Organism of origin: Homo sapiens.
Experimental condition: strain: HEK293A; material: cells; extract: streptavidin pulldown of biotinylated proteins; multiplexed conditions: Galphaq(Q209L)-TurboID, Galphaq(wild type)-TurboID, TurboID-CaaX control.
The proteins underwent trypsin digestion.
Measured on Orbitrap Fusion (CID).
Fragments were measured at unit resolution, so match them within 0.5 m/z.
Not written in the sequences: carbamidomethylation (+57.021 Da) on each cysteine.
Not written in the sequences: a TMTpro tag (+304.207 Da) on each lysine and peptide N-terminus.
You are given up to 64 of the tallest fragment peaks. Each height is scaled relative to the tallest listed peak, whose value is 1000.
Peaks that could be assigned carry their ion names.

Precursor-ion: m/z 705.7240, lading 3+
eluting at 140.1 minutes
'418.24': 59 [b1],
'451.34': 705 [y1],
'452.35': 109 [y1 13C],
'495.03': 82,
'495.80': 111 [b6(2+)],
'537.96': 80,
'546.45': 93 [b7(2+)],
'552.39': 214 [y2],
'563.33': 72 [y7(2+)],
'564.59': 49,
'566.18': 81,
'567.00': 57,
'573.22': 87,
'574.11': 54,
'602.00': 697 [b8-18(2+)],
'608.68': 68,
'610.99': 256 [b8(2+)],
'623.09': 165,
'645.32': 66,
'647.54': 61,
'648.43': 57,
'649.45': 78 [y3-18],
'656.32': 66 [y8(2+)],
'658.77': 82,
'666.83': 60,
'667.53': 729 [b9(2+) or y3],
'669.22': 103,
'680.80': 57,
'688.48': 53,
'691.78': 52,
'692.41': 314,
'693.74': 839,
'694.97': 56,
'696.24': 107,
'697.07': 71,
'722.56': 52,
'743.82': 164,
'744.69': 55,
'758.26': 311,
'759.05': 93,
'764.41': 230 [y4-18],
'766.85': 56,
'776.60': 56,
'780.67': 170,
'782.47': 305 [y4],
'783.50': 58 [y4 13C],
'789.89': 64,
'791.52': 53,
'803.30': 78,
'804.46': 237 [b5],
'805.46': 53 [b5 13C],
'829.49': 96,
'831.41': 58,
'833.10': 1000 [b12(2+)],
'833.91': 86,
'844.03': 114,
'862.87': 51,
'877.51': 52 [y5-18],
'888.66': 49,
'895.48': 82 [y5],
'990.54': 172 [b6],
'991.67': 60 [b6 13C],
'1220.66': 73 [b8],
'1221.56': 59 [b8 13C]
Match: LEGTVWTEIDDTK (confident, 99%)
PTMs: only the fixed ones; Precursor error: +5.2 ppm; Protein's organism: Homo sapiens; Precursor neutral mass: 2114.150 Da; Stretches of unproven order: E2-V5